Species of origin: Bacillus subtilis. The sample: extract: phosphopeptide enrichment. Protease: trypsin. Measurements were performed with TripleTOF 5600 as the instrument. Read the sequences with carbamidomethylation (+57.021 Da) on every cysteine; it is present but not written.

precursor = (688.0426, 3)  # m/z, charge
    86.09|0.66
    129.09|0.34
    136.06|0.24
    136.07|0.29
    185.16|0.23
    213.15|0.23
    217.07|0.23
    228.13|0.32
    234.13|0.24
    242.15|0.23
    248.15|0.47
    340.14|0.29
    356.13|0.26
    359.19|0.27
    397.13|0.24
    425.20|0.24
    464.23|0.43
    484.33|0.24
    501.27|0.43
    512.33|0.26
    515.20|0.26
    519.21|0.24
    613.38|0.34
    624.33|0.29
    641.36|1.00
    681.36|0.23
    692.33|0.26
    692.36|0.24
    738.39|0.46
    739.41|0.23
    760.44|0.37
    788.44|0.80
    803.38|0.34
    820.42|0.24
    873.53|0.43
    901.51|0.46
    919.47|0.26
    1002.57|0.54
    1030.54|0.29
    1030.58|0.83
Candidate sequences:
1. RLLEEFLELVQIDSETK: 90%
Monoisotopic mass: 2061.0994 Da | Explained intensity: 37% | Bond coverage: 7 of 16 | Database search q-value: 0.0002 | From protein: Uncharacterized protein YqjE (yqjE, P54542) | Measured neutral mass: 2061.106 Da
Peak assignments: 248.15 b4-17(2+); 359.19 y3-18; 464.23 y4; 624.33 b5-17; 641.36 b5; 692.36 y6; 760.44 a6; 788.44 b6; 803.38 y7-17; 901.51 b7; 919.47 y8; 1030.54 b8